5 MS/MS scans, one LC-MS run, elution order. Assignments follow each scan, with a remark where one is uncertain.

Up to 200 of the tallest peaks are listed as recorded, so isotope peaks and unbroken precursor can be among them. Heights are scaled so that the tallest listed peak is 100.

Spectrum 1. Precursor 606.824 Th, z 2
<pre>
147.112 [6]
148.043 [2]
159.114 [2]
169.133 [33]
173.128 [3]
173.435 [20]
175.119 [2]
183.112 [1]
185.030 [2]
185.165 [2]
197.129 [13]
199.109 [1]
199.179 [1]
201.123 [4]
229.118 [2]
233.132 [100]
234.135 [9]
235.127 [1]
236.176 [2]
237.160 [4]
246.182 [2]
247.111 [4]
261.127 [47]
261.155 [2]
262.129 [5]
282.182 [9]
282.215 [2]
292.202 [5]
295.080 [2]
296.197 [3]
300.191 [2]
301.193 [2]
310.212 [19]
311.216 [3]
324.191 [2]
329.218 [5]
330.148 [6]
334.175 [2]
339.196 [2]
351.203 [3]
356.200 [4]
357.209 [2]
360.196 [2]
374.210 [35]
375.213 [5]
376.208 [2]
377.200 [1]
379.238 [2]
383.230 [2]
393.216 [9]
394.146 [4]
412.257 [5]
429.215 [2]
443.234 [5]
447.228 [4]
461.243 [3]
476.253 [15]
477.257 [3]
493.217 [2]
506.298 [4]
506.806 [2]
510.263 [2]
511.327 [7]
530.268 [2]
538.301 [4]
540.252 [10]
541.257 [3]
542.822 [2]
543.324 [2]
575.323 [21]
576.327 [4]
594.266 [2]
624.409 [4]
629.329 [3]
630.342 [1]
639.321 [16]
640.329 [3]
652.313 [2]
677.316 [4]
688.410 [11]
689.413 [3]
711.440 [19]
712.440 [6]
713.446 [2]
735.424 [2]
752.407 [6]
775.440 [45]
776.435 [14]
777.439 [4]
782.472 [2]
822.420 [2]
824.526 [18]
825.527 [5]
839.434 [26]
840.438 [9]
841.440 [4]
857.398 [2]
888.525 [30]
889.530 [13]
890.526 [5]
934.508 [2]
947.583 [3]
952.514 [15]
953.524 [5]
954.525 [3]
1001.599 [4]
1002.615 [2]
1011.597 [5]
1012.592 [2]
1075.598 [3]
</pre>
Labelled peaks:
y1 147.112
internal-LS-CO 173.128
internal-LS-H2O 183.112
b2-CH4SO 197.129
internal-LS 201.123
a2 233.132
a2+i 234.135
y2 246.182
b2 261.127
b2+i 262.129
internal-SIV-H2O 282.182
internal-M[Dioxidation]M 295.080
internal-SIV 300.191
b3-CH4SO 310.212
b3-CH4SO+i 311.216
b3-H2O 356.200
y3-NH3 360.196
b3 374.210
b3+i 375.213
internal-VM[Dioxidation]M 394.146
b4-H2O 443.234
b4 461.243
internal-VM[Dioxidation]MV 493.217
y4 540.252
y4+i 541.257
y5 639.321
y5+i 640.329
y6 752.407
y7-NH3 822.420
y7 839.434
y7+i 840.438
y7+2i 841.440
y8-H2O 934.508
y8 952.514
y8+i 953.524
y8+2i 954.525
Match: M[Oxidation]LLSIVM[Dioxidation]MVK
Match probability: 55%
Not ruled out: M[Oxidation]LLSIVMM[Dioxidation]VK - 35%
Species: Clostridioides difficile

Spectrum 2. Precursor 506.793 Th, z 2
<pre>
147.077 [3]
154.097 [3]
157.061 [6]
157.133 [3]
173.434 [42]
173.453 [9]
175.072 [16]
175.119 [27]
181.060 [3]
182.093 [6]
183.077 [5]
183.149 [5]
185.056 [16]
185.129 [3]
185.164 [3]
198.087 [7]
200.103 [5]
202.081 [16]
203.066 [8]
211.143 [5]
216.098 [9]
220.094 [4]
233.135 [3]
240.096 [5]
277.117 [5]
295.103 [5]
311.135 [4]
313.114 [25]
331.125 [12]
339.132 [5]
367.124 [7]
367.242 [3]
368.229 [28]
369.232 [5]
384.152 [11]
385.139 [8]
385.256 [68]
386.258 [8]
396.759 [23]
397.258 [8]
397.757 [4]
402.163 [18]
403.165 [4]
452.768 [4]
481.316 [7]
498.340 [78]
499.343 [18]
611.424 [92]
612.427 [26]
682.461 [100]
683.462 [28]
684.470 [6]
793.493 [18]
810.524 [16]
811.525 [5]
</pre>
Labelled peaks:
internal-AI-CO 157.133
a2 175.072
y1 175.119
internal-LP-CO 183.149
b2-H2O 185.056
internal-AI 185.129
internal-SQ-H2O 198.087
internal-QA 200.103
b2 203.066
internal-LP 211.143
internal-SQ 216.098
b3-H2O 313.114
b3 331.125
y3-NH3 368.229
y3-NH3+i 369.232
b4-H2O 384.152
b4-NH3 385.139
y3 385.256
y3+i 386.258
b4 402.163
b4+i 403.165
y4-NH3 481.316
y4 498.340
y4+i 499.343
y5 611.424
y5+i 612.427
y6 682.461
y6+i 683.462
y6+2i 684.470
y7-NH3 793.493
y7 810.524
y7+i 811.525
Match: N[Deamidated]SQAILPLR
Match probability: 98%
Theoretical neutral mass: 1011.5713 Da | Bond coverage: 6 of 8 | Species: Clostridioides difficile | Residues whose order the peaks leave open: N1-S2, P7-L8

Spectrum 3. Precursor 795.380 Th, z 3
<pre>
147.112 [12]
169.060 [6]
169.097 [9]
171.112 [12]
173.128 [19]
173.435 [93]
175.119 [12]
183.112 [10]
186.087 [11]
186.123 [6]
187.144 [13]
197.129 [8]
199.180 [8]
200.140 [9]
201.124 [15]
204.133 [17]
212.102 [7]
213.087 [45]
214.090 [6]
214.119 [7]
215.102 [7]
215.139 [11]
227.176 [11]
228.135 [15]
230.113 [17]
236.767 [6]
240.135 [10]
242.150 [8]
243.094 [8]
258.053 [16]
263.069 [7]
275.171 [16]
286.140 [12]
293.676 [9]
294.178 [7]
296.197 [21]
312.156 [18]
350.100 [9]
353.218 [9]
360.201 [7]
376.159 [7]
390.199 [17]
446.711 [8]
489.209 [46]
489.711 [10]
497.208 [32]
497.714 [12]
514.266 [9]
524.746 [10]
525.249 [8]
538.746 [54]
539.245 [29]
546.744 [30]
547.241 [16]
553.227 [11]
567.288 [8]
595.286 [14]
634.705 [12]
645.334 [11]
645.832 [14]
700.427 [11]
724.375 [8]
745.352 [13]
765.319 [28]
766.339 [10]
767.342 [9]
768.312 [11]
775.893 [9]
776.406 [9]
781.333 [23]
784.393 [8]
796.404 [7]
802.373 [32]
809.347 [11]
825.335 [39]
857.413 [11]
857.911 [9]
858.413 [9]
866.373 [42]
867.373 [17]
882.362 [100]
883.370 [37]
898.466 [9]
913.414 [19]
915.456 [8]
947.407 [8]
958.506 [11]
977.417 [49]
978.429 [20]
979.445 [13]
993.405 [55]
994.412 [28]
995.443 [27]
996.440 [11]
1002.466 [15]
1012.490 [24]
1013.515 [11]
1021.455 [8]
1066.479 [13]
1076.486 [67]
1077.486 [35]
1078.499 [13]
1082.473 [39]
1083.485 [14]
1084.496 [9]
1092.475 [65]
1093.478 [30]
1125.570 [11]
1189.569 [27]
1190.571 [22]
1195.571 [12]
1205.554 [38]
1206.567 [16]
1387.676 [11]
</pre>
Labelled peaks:
y1 147.112
y2-H2O 186.123
y2 204.133
internal-IGG 228.135
y3 275.171
internal-PDV 312.156
internal-AM[Dioxidation]D 350.100
y4 390.199
b8^2 489.209
b8^2+i 489.711
b9^2 538.746
b9^2+i 539.245
y5 553.227
b10^2 595.286
y14-H2O^2 645.832
b6 765.319
y8 768.312
y9 825.335
y10 882.362
y10+i 883.370
b8-CH4SO 913.414
b8 977.417
b8+i 978.429
y11 995.443
y11+i 996.440
b9 1076.486
b9+i 1077.486
b9+2i 1078.499
y12 1082.473
y12+i 1083.485
y12+2i 1084.496
b10-CH4SO 1125.570
b10 1189.569
b10+i 1190.571
y13 1195.571
Match: AM[Oxidation]REFNPDVIISIGGGSAM[Dioxidation]DAGK
Match probability: 90%
Theoretical neutral mass: 2383.1148 Da | Bond coverage: 14 of 22 | Species: Clostridioides difficile | Residues whose order the peaks leave open: A1-N6, P7-D8, G16-A18

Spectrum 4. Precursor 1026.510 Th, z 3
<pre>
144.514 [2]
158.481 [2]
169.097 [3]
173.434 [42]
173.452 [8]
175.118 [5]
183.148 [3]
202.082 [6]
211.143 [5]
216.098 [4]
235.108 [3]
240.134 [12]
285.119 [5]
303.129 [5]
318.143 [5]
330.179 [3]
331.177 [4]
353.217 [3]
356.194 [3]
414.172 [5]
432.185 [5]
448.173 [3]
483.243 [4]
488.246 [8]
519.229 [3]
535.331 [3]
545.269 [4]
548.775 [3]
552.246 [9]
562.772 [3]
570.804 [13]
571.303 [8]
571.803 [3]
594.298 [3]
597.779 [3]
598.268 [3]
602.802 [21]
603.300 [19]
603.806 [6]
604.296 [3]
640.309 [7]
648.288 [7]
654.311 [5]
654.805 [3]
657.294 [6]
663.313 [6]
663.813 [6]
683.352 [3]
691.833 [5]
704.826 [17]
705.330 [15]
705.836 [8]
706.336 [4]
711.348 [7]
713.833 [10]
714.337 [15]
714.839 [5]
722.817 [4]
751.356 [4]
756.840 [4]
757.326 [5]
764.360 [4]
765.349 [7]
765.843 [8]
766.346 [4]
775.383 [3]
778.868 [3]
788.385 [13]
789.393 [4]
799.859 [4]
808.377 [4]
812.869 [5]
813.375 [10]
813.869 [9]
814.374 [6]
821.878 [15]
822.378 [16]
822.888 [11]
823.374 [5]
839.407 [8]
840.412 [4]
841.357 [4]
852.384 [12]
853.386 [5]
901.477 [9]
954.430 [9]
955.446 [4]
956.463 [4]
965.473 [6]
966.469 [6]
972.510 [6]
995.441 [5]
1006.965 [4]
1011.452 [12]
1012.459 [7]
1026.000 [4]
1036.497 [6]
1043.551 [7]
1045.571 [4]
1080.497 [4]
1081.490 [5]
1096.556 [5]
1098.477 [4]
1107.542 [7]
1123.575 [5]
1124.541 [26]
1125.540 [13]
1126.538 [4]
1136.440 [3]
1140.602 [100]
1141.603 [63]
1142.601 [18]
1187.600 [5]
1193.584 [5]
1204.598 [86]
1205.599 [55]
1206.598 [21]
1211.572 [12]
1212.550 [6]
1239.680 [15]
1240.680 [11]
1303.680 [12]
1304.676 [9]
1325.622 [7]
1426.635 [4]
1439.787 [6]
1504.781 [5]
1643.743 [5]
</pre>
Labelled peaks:
internal-PA 169.097
y1 175.118
a2 183.148
internal-SN 202.082
b2 211.143
internal-NT 216.098
internal-FS 235.108
internal-PAA 240.134
internal-SNT-H2O 285.119
internal-SNT 303.129
internal-PAAL 353.217
b3-H2O 356.194
y8^2 483.243
y4-CH4SO 488.246
y10-H2O^2 545.269
y4 552.246
b10^2 562.772
y11-CH4SO^2 570.804
y11-CH4SO^2+i 571.303
y11-CH4SO^2+2i 571.803
y11-NH3^2 594.298
b11-NH3^2 597.779
y11^2 602.802
y11^2+i 603.300
y11^2+2i 603.806
b5 640.309
b12-H2O^2 654.311
b12-NH3^2 654.805
b12^2 663.313
b12^2+i 663.813
a6 683.352
b13-H2O^2 704.826
b13-H2O^2+i 705.330
b13-H2O^2+2i 705.836
b13-H2O^2+3i 706.336
b6 711.348
b13^2 713.833
b13^2+i 714.337
b13^2+2i 714.839
b14-NH3^2 778.868
y7-CH4SO 788.385
y7-CH4SO+i 789.393
b15-H2O^2 821.878
b15-H2O^2+i 822.378
b7 839.407
b7+i 840.412
y7 852.384
y7+i 853.386
y8-CH4SO 901.477
b8 954.430
y8 965.473
y8+i 966.469
y9-CH4SO 972.510
b9 1011.452
b9+i 1012.459
y9 1036.497
y10-CH4SO 1043.551
y10 1107.542
b10 1124.541
b10+i 1125.540
b10+2i 1126.538
y11-CH4SO 1140.602
y11-CH4SO+i 1141.603
y11-CH4SO+2i 1142.601
y11 1204.598
y11+i 1205.599
y11+2i 1206.598
b11 1211.572
y12 1303.680
y12+i 1304.676
b12 1325.622
y14-CH4SO 1439.787
b15-NH3 1643.743
Match: LPYEHAQDGISNTFSIVPAALGKDM[Oxidation]TER isolated at M+1
Match probability: 99%
Theoretical neutral mass: 3075.4972 Da | Bond coverage: 18 of 27 | Species: Clostridioides difficile | Residues whose order the peaks leave open: L1-P2, Y3-H5, F14-I16, G22-D24, M25-E27

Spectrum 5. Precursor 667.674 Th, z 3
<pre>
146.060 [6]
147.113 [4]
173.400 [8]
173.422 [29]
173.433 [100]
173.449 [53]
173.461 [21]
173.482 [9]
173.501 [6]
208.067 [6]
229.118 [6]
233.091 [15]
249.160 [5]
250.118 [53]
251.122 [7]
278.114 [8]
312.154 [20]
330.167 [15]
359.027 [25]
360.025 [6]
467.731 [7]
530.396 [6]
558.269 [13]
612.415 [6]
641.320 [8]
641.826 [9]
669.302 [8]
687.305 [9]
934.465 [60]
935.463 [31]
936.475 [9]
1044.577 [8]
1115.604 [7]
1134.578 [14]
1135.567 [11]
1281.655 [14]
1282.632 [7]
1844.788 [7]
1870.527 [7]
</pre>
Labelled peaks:
y1 147.113
a2 250.118
a2+i 251.122
b2 278.114
internal-LDT-H2O 312.154
internal-LDT 330.167
y7^2 467.731
internal-PW[Dioxidation]NK 558.269
y10^2 641.320
y10^2+i 641.826
y7 934.465
y7+i 935.463
y9 1134.578
y10 1281.655
Match: NYLDTIFSLPW[Dioxidation]NKETK
Match probability: 35%

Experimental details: The sample was taken from Clostridioides difficile 630. Enzyme used for proteolysis: trypsin. Fragmentation was carried out by HCD, with Orbitrap Fusion as the instrument.